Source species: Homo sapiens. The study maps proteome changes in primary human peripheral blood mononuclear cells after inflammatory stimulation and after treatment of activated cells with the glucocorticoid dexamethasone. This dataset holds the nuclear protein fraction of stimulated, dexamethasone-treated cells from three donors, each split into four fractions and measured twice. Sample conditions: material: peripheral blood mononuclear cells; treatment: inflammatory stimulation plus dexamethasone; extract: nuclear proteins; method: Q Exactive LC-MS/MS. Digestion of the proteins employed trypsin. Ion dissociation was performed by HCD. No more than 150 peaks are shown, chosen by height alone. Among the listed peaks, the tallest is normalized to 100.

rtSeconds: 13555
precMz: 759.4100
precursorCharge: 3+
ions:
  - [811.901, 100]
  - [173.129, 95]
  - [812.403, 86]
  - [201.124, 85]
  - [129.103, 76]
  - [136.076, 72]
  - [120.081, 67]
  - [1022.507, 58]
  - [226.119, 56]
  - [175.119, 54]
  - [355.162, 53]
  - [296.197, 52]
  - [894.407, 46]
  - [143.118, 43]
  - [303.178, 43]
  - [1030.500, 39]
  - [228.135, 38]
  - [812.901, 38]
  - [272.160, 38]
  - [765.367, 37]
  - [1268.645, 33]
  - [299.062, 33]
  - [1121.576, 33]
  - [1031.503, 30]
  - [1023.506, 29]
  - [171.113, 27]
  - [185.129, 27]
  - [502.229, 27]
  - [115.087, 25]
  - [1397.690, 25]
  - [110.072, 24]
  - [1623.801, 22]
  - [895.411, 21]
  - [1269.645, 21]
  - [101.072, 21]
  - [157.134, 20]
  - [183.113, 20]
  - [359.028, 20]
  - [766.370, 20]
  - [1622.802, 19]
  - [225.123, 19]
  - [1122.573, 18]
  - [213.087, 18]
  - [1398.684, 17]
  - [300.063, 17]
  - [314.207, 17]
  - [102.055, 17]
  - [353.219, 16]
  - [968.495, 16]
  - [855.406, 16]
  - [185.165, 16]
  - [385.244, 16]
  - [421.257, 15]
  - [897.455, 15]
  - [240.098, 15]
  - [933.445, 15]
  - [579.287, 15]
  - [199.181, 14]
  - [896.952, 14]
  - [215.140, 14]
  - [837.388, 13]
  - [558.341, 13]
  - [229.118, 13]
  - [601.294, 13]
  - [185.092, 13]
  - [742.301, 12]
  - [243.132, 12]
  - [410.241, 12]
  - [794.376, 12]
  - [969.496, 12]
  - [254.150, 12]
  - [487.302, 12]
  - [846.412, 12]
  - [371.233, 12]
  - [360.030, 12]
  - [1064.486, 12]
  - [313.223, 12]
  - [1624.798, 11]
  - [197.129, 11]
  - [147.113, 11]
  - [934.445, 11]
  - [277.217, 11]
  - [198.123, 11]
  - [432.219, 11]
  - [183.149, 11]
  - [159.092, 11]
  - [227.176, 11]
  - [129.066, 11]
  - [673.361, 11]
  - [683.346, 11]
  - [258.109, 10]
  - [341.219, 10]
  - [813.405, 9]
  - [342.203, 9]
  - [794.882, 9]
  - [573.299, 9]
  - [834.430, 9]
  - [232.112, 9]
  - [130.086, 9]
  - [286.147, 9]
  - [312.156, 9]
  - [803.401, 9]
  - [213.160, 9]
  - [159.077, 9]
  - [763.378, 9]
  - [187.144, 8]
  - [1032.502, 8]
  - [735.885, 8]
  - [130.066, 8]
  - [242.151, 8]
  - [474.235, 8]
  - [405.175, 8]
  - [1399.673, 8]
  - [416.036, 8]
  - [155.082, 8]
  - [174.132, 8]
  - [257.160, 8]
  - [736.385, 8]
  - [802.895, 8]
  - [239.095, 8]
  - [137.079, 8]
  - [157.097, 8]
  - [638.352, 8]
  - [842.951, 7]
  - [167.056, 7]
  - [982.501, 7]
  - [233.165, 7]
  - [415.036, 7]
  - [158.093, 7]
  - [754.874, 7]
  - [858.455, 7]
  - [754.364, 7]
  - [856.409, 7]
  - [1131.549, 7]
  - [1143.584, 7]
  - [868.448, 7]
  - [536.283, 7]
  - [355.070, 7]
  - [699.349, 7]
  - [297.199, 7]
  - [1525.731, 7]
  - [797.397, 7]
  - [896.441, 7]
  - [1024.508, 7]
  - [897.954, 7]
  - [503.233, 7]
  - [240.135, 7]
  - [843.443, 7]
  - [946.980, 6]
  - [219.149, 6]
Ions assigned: imm. Q = 101.072, imm. E = 102.055, imm. F = 120.081, internal-VG-CO = 129.103, internal-AV-CO = 143.118, internal-VG = 157.097, internal-IA-CO = 157.134, y1-NH3 = 158.093, imm. W = 159.092, internal-AV = 171.113, a2 = 173.129, a2 iso1 = 174.132, y1 = 175.119, b2-H2O = 183.113, internal-IA = 185.129, internal-PQ-CO = 198.123, b2 = 201.124, internal-PQ = 226.119, internal-AVG = 228.135, internal-QE-H2O = 240.098, internal-SIA-H2O = 254.150, internal-QE = 258.109, internal-SIA = 272.160, y2-NH3 = 286.147, b3-H2O = 296.197, b3-H2O iso1 = 297.199, y2 = 303.178, b3 = 314.207, internal-IAVG = 341.219, internal-PQE = 355.162, b4 = 385.244, internal-QEF = 405.175, y3 = 432.219, internal-PQEF = 502.229, internal-PQEF iso1 = 503.233, y4 = 579.287, y10²⁺ = 699.349, y11-H2O²⁺ = 754.364, y11²⁺ = 763.378, y5 = 765.367, y5 iso1 = 766.370, y12-H2O²⁺ = 802.895, y12-NH3²⁺ = 803.401, y12²⁺ = 811.901, y12²⁺ iso1 = 812.403, y12²⁺ iso2 = 812.901, y12²⁺ iso3 = 813.405, y13²⁺ = 868.448, y6 = 894.407, y6 iso1 = 895.411, y14²⁺ = 896.952, y14²⁺ iso1 = 897.455, y14²⁺ iso2 = 897.954, y7 = 1022.507, y7 iso1 = 1023.506, y7 iso2 = 1024.508, y8 = 1121.576, y8 iso1 = 1122.573, y9 = 1268.645, y9 iso1 = 1269.645, y10 = 1397.690, y10 iso1 = 1398.684, y11 = 1525.731, y12 = 1622.802, y12 iso1 = 1623.801, y12 iso2 = 1624.798
Proposed sequence: ISIAVGLPQEFVKEWFEQR (99%)
Intensity explained: 63% | Bonds covered: 17 of 18 | Protein: Zinc finger E-box-binding homeobox 2 (ZEB2, O60315) | Position in protein: 677-695 | Species: Homo sapiens | Precursor neutral mass: 2275.208 Da | Order taken from the database: I1-S2